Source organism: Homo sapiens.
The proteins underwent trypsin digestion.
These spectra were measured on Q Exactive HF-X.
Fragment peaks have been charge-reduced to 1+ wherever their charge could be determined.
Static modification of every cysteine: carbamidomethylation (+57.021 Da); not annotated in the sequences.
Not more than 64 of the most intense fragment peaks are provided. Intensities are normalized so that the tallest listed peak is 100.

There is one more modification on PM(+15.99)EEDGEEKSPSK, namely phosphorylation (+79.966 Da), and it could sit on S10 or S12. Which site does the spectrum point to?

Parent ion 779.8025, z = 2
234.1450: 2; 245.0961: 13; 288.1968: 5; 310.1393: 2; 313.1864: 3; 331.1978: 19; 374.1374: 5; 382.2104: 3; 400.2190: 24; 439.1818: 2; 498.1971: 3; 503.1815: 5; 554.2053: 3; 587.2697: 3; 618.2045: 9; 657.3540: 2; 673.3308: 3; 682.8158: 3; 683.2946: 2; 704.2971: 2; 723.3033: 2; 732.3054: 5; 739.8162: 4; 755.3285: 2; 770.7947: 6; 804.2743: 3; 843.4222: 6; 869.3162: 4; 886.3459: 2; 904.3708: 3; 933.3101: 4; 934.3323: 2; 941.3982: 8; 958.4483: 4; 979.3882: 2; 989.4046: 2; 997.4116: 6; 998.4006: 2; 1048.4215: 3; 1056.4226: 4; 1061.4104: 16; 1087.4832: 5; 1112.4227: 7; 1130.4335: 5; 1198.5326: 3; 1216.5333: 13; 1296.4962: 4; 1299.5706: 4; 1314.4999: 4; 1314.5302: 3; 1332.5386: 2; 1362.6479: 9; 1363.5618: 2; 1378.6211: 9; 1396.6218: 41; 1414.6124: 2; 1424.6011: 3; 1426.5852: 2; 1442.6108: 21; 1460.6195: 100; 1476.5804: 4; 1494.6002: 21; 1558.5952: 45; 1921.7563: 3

The fragment evidence, y2+ at 234.1450 and y3+ at 331.1978, agrees with S10 but not with S12. Site: S10. Peptide: PM(+15.99)EEDGEEKS(+79.97)PSK.

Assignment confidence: 0.99
Matched peaks:
| m/z | ion |
|---|---|
| 234.1450 | y2+ |
| 331.1978 | y3+ |
| 498.1971 | y4+ |
| 755.3285 | y6+ |
| 941.3982 | y8+ |
| 1056.4226 | y9+ |
| 1314.4999 | y11+ |
| 245.0961 | b2+ |
| 374.1374 | b3+ |
| 503.1815 | b4+ |
| 618.2045 | b5+ |
| 804.2743 | b7+ |
| 933.3101 | b8+ |
| 1061.4104 | b9+ |
| 313.1864 | y3-H2O+ |
| 400.2190 | y4-H3PO4+ |
| 657.3540 | y6-H3PO4+ |
| 843.4222 | y8-H3PO4+ |
| 958.4483 | y9-H3PO4+ |
| 1087.4832 | y10-H3PO4+ |
| 1216.5333 | y11-H3PO4+ |
| 1296.4962 | y11-H2O+ |
| 1363.5618 | y12-H3PO4+ |
| 310.1393 | b3-CH4SO+ |
| 439.1818 | b4-CH4SO+ |
| 869.3162 | b8-CH4SO+ |
| 997.4116 | b9-CH4SO+ |
| 1130.4335 | b10-H3PO4+ |
| 1314.5302 | b12-H3PO4+ |
| 770.7947 | p-H2O++ |
| 1558.5952 | p+ |